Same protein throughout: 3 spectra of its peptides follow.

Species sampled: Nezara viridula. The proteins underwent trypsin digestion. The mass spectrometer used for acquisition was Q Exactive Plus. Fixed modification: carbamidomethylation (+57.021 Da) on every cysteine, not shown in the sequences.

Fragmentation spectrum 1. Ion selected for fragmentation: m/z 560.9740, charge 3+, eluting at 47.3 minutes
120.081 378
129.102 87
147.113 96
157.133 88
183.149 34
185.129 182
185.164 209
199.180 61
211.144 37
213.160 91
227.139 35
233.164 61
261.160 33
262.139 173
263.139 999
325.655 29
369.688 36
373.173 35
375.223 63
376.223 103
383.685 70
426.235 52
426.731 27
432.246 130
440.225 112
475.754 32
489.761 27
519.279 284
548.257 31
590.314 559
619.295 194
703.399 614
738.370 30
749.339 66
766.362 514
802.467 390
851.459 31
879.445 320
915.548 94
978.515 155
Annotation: 147.11 -> y1 +K | 262.14 -> y2 +D | 375.22 -> y3 +L | 432.25 -> y4 +G | 519.28 -> y5 +S | 590.31 -> y6 +A | 703.40 -> y7 +L | 802.47 -> y8 +V | 915.55 -> y9 +L | 548.26 -> b6 | 619.30 -> b7 +A | 766.36 -> b8 +F | 383.69 -> b8 2+ | 879.45 -> b9 +L | 440.23 -> b9 2+ | 978.52 -> b10 +V | 489.76 -> b10 2+ | 129.10 -> y1-H2O | 749.34 -> b8-NH3 | 738.37 -> a8 | 157.13 -> int LA-CO | 185.13 -> int LA | 185.16 -> int LV-CO | 213.16 -> int LV | 233.16 -> int FL-CO | 261.16 -> int FL | 373.17 -> int SGLD | 120.08 -> Imm-F
Best candidate: GHQGPAAFLVLASGLDK
Estimated probability: 0.99

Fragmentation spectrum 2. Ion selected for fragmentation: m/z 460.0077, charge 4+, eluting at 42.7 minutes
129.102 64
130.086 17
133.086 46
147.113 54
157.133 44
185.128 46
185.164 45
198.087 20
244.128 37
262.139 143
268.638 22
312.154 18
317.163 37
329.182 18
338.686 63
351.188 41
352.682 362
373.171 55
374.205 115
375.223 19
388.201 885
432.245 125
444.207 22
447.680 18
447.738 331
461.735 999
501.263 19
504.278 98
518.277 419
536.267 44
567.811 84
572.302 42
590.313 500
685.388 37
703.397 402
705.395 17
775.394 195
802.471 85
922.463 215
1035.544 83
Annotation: 147.11 -> y1 +K | 262.14 -> y2 +D | 375.22 -> y3 +L | 432.25 -> y4 +G | 590.31 -> y6 +AS | 703.40 -> y7 +L | 802.47 -> y8 +V | 351.19 -> b3 +RGH | 536.27 -> b5 +QG | 268.64 -> b5 2+ | 317.16 -> b6 2+ +P | 352.68 -> b7 2+ +A | 775.39 -> b8 +A | 388.20 -> b8 2+ | 922.46 -> b9 +F | 461.74 -> b9 2+ | 1035.54 -> b10 +L | 518.28 -> b10 2+ | 567.81 -> b11 2+ +V | 129.10 -> y1-H2O | 130.09 -> y1-NH3 | 244.13 -> y2-H2O | 501.26 -> y5-H2O | 572.30 -> y6-H2O | 685.39 -> y7-H2O | 157.13 -> int LA-CO | 185.13 -> int LA | 329.18 -> int LASG | 373.17 -> int SGLD
Best candidate: RGHQGPAAFLVLASGLDK
Estimated probability: 0.99

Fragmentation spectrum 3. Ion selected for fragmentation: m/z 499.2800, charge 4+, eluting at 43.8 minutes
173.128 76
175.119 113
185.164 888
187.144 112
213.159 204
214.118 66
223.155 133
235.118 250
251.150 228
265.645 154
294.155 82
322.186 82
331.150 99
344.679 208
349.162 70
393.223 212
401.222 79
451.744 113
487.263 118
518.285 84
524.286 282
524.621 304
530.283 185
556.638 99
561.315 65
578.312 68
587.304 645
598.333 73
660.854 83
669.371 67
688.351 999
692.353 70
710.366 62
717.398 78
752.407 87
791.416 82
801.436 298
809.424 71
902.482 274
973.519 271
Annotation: 175.12 -> y1 +R | 322.19 -> y2 +F | 393.22 -> y3 +A | 530.28 -> y4 +H | 265.65 -> y4 2+ | 587.30 -> y5 +G | 294.16 -> y5 2+ | 688.35 -> y6 +T | 344.68 -> y6 2+ | 801.44 -> y7 +L | 401.22 -> y7 2+ | 902.48 -> y8 +T | 451.74 -> y8 2+ | 973.52 -> y9 +A | 487.26 -> y9 2+ | 660.85 -> y12 2+ +FTV | 717.40 -> y13 2+ +L | 524.29 -> y14 3+ +H | 556.64 -> y15 3+ +P | 213.16 -> b2 +LV | 561.32 -> b5 +NPH | 578.31 -> y11-H2O 2+ | 185.16 -> a2 | 214.12 -> int VN | 223.16 -> int HL-CO | 235.12 -> int PH | 251.15 -> int HL | 349.16 -> int NPH | 524.62 -> y14 3+ isotope
Best candidate: LVNPHLFTVATLTGHAFR
Estimated probability: 0.99

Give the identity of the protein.
Cytosol aminopeptidase domain-containing protein (NEZAVI_LOCUS5220, A0A9P0H4J2).

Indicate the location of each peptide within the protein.
LVNPHLFTVATLTGHAFR (303-320), RGHQGPAAFLVLASGLDK (390-407), GHQGPAAFLVLASGLDK (391-407).

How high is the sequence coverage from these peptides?
Residue count: 36 covered of 455 total (8%).